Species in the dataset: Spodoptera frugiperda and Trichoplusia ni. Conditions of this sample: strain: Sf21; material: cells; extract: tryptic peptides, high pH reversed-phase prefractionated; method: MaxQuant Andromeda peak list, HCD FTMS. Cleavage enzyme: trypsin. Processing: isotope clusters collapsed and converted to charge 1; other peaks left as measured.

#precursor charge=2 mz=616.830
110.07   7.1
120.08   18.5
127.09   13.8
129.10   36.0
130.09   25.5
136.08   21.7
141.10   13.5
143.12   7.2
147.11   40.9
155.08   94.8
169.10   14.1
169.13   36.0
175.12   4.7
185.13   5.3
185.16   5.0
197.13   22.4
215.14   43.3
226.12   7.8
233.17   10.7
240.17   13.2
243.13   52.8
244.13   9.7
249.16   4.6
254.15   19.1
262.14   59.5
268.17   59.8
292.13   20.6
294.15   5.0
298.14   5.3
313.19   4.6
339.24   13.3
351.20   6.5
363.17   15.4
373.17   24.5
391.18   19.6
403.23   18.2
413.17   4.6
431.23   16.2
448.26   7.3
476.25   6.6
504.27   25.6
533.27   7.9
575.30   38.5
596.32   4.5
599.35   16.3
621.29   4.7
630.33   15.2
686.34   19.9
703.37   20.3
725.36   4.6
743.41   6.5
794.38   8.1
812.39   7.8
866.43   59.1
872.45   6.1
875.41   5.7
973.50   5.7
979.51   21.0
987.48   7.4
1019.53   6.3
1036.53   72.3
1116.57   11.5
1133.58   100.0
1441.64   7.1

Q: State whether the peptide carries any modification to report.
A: Nope.

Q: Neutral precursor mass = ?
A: 1231.645 Da; that is (m/z − 1.00728) times 2.

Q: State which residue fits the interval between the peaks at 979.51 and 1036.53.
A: The spacing comes out at 57.02. That corresponds to glycine (G), residue mass 57.02.

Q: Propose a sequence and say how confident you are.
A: VPGLYQALEDK
Conf.: firm, 99%

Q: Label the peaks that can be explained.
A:
127.09	PG-CO internal
129.10	y1-H2O+
130.09	y1-NH3+
136.08	Y immonium
147.11	y1+
155.08	PG internal
169.13	a2+
185.13	AL internal
197.13	b2+
215.14	LE-CO internal
243.13	LE internal
244.13	y2-H2O+
254.15	b3+
262.14	y2+
268.17	PGL internal
292.13	YQ internal
313.19	QAL internal
363.17	YQA internal
373.17	y3-H2O+
391.18	y3+
431.23	PGLY internal
476.25	LYQA internal
504.27	y4+
575.30	y5+
630.33	PGLYQA internal
686.34	y6-NH3+
703.37	y6+
866.43	y7+
979.51	y8+
1036.53	y9+
1116.57	y10-NH3+
1133.58	y10+

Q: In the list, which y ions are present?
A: y1, y2, y3, y4, y5, y6, y7, y8, y9 and y10.

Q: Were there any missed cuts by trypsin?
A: None present.